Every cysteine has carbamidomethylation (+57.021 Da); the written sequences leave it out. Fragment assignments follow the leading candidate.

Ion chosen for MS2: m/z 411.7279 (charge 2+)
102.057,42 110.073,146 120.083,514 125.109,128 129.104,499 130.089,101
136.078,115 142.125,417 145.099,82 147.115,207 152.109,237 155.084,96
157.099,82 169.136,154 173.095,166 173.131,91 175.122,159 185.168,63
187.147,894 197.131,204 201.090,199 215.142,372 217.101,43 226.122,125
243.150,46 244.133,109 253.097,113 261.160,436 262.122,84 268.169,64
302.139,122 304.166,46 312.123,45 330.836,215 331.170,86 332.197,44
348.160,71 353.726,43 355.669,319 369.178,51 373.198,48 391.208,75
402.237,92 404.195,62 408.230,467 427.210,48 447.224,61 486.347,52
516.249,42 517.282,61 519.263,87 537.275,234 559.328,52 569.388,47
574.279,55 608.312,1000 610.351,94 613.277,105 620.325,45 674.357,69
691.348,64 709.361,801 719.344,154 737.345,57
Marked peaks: y1+ +K = 147.115, y2+ +N = 261.160, y3+ +F = 408.230, y4+ +E = 537.275, y5+ +A = 608.312, y6+ +T = 709.361, b2+ +LT = 215.142, y1-H2O+ = 129.104, y1-NH3+ = 130.089, y2-H2O+ = 243.150, y2-NH3+ = 244.133, y3-NH3+ = 391.208, y4-H2O+ = 519.263, y6-H2O+ = 691.348, b2-H2O+ = 197.131, b3-H2O+ = 268.169, a2+ = 187.147, int TA-CO = 145.099, int TA-H2O = 155.084, int TA = 173.095, int AE = 201.090, int FN = 262.122, int TAE = 302.139, int AEF = 348.160, Imm-E = 102.057, Imm-F = 120.083
Ranked matches:
  LTAEFNK [firm]
Modified residues: none
Theoretical neutral mass: 821.4283 Da
Bonds covered: 6 of 6

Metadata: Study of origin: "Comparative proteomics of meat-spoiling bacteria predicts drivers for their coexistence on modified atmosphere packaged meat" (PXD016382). Sample details: material: bacterial cells; medium: meat simulation medium; time: exponential growth phase. Protease: trypsin. Measured on Q Exactive HF-X (HCD).